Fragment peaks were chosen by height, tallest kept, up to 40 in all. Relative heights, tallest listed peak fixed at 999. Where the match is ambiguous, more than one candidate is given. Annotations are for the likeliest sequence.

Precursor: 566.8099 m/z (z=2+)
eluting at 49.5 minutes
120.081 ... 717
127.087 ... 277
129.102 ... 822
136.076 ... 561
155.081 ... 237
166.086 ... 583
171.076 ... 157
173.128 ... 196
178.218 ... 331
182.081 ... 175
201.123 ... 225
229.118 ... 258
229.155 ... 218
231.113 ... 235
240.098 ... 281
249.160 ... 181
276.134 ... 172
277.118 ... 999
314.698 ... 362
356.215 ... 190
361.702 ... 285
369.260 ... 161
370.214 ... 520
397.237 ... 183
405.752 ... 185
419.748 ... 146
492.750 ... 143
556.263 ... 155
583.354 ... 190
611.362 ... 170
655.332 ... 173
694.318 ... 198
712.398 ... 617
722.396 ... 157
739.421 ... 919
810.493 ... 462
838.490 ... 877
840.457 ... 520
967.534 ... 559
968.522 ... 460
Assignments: imm. F 120.081; y1 166.086; internal-VE-CO 201.123; internal-VE 229.118; y2-H2O 277.118; b6-NH3^2+ 361.702; b3 369.260; b6^2+ 370.214; b7^2+ 419.748; b5 611.362; b6-NH3 722.396; b6 739.421; a7 810.493; b7 838.490; b8 967.534
Assignment: VLRQNQVEF (0.99)
Theoretical neutral mass: 1131.6037 Da; Matched intensity: 49%; Backbone bonds with an ion: 5 of 8; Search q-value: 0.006; Protein: Protein bicaudal D homolog 2 (BICD2, Q8TD16); Observed mass: 1131.605 Da; Order not shown by the fragments: V1-R3, Q4-N5
Looks chimeric with: VIRDVEQQF/2 at m/z 567.30, with b5 583.354; b6 712.398; b7 840.457; b8 968.522

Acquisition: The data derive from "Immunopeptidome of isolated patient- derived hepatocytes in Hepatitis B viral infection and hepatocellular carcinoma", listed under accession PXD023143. Sample from Homo sapiens. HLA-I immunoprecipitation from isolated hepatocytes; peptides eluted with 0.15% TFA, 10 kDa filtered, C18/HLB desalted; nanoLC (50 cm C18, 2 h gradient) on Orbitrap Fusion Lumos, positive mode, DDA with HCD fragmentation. Recorded for this sample: extract: HLA-I bound peptides (immunoprecipitation). The peptides under study were measured in the absence of a protease digestion step. Acquisition: HCD on Orbitrap Fusion Lumos.